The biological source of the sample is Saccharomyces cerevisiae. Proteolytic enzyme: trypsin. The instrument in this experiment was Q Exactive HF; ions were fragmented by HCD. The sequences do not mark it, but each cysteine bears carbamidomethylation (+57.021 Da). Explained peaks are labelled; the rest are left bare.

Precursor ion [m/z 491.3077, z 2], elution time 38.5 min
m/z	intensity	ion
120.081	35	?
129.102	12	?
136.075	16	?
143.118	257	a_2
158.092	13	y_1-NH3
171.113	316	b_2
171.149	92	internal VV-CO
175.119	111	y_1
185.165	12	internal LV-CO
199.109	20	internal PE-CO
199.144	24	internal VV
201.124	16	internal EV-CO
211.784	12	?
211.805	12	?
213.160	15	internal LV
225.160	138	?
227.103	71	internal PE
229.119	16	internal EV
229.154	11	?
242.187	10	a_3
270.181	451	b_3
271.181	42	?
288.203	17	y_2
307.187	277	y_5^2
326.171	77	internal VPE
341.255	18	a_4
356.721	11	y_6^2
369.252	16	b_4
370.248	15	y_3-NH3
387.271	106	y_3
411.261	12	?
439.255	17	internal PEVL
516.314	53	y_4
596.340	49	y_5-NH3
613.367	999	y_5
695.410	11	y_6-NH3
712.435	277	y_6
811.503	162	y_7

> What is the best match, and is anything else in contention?
GLVVPEVLR 0.99

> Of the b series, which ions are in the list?
b2, b3 and b4.

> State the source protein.
Serine--tRNA ligase, cytoplasmic (SES1, P07284), residues 424 to 432.

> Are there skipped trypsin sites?
Count: 0.